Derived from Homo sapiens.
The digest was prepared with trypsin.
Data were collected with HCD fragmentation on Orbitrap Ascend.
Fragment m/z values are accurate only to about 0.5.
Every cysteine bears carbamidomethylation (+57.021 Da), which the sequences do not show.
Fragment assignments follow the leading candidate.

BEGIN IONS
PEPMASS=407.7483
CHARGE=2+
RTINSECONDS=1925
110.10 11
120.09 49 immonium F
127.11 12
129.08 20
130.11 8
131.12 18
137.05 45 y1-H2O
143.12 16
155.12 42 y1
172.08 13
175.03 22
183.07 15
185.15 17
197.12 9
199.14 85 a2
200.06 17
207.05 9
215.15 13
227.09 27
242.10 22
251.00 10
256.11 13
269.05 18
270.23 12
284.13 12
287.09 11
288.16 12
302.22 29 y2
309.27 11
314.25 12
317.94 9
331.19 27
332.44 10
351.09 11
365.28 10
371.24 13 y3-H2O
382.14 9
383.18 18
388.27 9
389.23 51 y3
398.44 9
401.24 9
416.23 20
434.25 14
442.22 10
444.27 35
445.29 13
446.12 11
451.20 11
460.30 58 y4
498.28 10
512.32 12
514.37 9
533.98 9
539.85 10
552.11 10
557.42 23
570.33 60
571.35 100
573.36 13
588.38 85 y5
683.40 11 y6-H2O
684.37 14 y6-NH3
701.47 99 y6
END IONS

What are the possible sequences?
LLQASFK(+8)
Conf.: 0.99
Could also be: -